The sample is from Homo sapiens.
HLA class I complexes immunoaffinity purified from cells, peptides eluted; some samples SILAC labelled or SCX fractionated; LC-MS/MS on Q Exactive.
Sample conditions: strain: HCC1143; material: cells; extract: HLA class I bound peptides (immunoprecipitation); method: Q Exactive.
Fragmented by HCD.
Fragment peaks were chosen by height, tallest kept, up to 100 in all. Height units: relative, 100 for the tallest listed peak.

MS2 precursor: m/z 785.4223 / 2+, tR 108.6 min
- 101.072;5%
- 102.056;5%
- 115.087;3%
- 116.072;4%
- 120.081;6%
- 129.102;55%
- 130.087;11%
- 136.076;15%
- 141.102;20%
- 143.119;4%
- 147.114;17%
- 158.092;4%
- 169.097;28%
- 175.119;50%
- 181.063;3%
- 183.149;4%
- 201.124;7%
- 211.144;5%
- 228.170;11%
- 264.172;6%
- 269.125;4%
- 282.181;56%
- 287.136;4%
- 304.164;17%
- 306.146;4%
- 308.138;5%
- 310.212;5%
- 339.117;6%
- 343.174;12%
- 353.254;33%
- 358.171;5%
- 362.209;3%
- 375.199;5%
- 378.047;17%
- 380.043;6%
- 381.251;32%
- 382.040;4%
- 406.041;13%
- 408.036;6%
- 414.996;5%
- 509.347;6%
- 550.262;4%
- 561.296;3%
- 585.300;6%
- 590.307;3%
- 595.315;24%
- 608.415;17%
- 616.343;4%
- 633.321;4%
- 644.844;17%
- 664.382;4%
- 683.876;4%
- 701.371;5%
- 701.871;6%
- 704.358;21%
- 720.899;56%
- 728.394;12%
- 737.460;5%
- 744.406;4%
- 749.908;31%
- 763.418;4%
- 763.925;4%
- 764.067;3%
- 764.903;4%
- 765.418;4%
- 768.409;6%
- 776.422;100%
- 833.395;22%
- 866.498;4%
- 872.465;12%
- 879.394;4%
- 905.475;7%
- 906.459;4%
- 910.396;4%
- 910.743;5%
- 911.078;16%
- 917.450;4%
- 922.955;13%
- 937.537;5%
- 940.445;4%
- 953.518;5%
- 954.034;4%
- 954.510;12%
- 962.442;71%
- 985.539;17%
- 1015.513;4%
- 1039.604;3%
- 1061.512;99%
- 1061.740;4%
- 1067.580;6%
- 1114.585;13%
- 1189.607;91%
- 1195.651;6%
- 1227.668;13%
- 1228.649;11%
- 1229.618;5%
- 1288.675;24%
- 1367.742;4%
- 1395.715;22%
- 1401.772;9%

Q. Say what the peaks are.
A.
y1 +R: 175.119
y2 +E: 304.164
y5 +TVE: 633.321
y6 +A: 704.358
y7 +E: 833.395
y8 +E: 962.442
y9 +V: 1061.512
y10 +K: 1189.607
y10 2+: 595.315
y11 +V: 1288.675
y11 2+: 644.844
y12 +L: 1401.772
y13 2+ +P: 749.908
b2 +AP: 169.097
b3 +L: 282.181
b4 +V: 381.251
b5 +K: 509.347
b6 +V: 608.415
b7 +E: 737.460
b8 +E: 866.498
b9 +A: 937.537
y1-NH3: 158.092
y2-NH3: 287.136
b3-H2O: 264.172
a2: 141.102
a4: 353.254
precursor-H2O 2+: 776.422
PL-CO internal: 183.149
TV internal: 201.124
PL internal: 211.144
VK internal: 228.170
PLV internal: 310.212
imm. E: 102.056

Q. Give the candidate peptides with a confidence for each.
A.
- APLVKVEEATVEER, probability 90%

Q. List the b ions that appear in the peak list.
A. b2, b3, b4, b5, b6, b7, b8 and b9.

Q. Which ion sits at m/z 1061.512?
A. Peak m/z 1061.512 -> y9: the last 9 residues (VEEATVEER), charge 1+.

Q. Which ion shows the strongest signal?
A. At m/z 776.422 the ion is precursor-H2O 2+, which denotes the whole peptide after loss of water.